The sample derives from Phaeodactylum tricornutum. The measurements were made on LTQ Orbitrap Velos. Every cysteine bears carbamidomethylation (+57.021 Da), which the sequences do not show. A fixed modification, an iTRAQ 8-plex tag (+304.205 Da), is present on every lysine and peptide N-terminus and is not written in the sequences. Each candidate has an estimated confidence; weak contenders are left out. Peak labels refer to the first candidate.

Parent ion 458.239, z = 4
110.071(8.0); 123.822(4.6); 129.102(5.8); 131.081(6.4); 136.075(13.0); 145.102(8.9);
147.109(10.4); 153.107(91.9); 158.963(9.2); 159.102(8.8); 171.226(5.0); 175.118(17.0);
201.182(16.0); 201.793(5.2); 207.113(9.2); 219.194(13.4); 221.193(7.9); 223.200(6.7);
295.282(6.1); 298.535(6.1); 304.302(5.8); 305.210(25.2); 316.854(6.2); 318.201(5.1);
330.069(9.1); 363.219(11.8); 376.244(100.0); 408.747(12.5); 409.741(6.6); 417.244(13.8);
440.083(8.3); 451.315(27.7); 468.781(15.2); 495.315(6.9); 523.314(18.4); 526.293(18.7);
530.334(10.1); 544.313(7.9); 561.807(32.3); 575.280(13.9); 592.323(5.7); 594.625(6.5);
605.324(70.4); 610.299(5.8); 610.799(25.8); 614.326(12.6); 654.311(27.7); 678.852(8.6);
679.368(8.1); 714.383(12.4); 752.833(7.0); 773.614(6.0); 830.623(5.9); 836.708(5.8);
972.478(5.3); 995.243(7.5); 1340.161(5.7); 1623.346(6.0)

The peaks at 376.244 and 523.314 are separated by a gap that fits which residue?
The gap comes to 147.070. The residue that fits is phenylalanine (F), residue mass 147.068.

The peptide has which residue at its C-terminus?
It is arginine (R).

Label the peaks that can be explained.
175.118 (y1), 654.311 (y8++), 376.244 (b1), 523.314 (b2), 561.807 (b4++), 605.324 (y8-H3PO4++), 678.852 (y9-H3PO4++), 592.323 (b3-H3PO4), 495.315 (a2), 305.210 (whole tag)

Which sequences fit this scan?
AFS[Phospho]KPAFAM[Oxidation]R (strong)

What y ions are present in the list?
y1 and y8.